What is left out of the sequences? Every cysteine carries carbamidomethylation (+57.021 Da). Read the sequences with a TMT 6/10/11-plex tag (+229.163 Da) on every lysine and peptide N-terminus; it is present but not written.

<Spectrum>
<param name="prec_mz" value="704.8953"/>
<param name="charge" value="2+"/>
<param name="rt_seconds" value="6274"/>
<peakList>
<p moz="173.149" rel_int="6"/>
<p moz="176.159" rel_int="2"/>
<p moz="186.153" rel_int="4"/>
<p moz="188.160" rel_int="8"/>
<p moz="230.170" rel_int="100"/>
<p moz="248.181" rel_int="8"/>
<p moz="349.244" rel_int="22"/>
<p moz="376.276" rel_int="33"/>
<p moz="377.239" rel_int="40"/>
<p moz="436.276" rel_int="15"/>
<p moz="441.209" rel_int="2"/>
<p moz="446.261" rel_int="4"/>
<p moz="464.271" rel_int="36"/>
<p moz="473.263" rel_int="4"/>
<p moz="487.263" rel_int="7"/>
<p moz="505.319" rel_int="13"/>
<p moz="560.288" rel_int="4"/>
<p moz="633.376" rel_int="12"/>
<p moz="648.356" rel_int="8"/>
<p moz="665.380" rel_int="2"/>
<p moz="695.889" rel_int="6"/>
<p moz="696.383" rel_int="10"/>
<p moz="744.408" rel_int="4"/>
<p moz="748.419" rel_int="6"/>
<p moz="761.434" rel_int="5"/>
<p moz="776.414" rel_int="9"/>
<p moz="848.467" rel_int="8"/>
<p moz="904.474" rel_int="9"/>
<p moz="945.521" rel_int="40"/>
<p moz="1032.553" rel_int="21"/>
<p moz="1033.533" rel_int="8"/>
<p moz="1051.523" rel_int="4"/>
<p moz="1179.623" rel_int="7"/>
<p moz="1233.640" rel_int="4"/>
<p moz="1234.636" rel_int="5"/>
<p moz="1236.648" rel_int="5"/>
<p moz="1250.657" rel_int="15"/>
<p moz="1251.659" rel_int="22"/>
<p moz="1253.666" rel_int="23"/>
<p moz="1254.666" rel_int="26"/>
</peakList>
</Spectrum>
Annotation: 376.28 = y1 | 505.32 = y2 | 633.38 = y3 | 761.43 = y4 | 848.47 = y5 | 945.52 = y6 | 473.26 = y6^2 | 1032.55 = y7 | 377.24 = b1 | 464.27 = b2 | 648.36 = b4 | 776.41 = b5 | 904.47 = b6 | 744.41 = y4-17 | 446.26 = b2-18 | 349.24 = a1 | 436.28 = a2 | 748.42 = a5 | 695.89 = prec-18^2 | 696.38 = prec-17^2 | 441.21 = int. PSQQ | 230.17 = tag ion
Peptide matches:
  FSPSQQEK (99%)
Modified residues: only the fixed ones; Molecular formula: C57[13C]8H103N13[15N]2O19; Calculated mass: 1407.7764 Da; Mass error: -0.2 ppm; Explained intensity: 72%; Cleavages seen: 7 of 7; Protein's organism: Homo sapiens; Precursor neutral mass: 1407.776 Da

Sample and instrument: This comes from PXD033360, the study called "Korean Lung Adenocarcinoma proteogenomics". Sample species: Homo sapiens. Conditions of this sample: material: lung tissue; clinical group: never-smoker lung adenocarcinoma without EGFR or ALK alteration; extract: tryptic peptides, high-pH reversed-phase fraction, global proteome; fraction: 23. For digestion, trypsin was used. The mass spectrometer used was Q Exactive, with HCD as the fragmentation method.